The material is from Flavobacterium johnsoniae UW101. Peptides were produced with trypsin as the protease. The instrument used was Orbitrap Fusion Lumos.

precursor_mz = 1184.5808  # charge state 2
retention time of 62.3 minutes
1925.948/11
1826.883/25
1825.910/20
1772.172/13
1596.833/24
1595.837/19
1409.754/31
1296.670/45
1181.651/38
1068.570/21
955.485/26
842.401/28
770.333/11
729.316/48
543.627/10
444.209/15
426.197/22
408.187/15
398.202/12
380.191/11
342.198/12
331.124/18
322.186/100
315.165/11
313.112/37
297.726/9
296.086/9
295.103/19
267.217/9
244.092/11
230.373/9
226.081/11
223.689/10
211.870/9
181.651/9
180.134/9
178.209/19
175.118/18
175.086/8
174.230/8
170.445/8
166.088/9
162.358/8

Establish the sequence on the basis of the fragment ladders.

The precursor ion at m/z 1184.5808 carries charge 2+, so its neutral mass is 2367.147 Da.

The y ladder begins at 19.018 (water plus a proton) and is read from the C-terminus:
y1 175.118: +156.100 = R
y2 322.186: +147.068 = F
y? 729.316: +407.130 = a gap of unknown composition
y? 842.401: +113.085 = L/I
y? 955.485: +113.084 = L/I
y? 1068.570: +113.085 = L/I
y? 1181.651: +113.081 = L/I
y? 1296.670: +115.019 = D
y? 1409.754: +113.084 = L/I
y? 1595.837: +186.083 = W
y? 1825.910: +230.073 = a mass that would fit D + D, or E + T
Beyond the last y ion, up to the whole peptide (MH+): 542.24 = a gap of unknown composition

Beginning at a proton (1.007), read the b ions from the N-terminus:
b2 244.092: +243.085 = a mass that would fit D + Q, or E + N, or G + W
b3 331.124: +87.032 = S
b4 444.209: +113.085 = L/I

Joining the ladders at b 444.209 and y 1825.910: 99.04 = V

These singly charged ions give only part of the sequence: [243.085 Da]SLV[230.073 Da]WLDLLLL[407.130 Da]FR. I and L are not distinguished.

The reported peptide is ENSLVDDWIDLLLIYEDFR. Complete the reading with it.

Gap 243.085 -> EN (243.086)
Gap 230.073 -> DD (230.054)
Gap 407.130 -> YED (407.133)
The peptide's calculated mass is 2367.163 Da.

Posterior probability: 99%
Peak labels: y1 at 175.118; b2-H2O at 226.081; b2 at 244.092; b3-H2O at 313.112; NSL internal at 315.165; y2 at 322.186; b3 at 331.124; IDL internal at 342.198; b4-H2O at 426.197; b4 at 444.209; y5 at 729.316; y6 at 842.401; y7 at 955.485; y8 at 1068.570; y9 at 1181.651; y10 at 1296.670; y11 at 1409.754; y12 at 1595.837; y12+i at 1596.833; y14 at 1825.910